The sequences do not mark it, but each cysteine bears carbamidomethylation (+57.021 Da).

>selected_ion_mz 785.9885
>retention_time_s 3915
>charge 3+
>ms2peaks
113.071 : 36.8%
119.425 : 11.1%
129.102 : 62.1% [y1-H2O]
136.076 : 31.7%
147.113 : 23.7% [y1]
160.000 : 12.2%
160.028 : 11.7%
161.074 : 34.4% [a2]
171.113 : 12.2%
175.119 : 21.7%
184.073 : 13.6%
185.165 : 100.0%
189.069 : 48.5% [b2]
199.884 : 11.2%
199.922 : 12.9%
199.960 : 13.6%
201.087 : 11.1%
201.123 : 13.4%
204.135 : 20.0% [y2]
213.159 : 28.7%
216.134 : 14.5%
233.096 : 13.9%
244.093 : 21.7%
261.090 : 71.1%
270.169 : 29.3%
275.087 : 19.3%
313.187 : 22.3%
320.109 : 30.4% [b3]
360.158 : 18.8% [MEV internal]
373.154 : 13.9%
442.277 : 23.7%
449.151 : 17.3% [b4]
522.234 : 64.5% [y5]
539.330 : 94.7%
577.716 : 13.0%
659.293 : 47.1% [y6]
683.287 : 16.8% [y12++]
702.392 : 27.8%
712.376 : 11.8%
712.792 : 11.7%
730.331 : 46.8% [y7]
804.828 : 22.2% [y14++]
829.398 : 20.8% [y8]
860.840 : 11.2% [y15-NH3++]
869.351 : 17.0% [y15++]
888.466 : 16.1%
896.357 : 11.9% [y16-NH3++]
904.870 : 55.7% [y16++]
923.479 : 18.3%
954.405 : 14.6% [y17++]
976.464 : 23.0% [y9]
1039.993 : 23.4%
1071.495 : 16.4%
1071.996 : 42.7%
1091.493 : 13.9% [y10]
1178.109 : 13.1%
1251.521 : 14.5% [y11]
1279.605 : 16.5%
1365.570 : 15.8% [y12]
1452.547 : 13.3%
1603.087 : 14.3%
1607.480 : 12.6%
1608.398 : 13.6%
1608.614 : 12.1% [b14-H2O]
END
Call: GMMEVAENENCDFVAHGCTGK
Certainty: confident
Mods: only the fixed ones
Explained intensity: 42%
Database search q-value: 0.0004
From protein: Argininosuccinate synthase (A0A0F7SMM1)
Organism: Phaffia rhodozyma

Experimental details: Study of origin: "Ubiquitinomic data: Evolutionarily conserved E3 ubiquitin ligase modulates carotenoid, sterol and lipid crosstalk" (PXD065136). Source organism: Phaffia rhodozyma. Proteolysis: trypsin. Spectra from Q Exactive HF-X, fragmentation method HCD.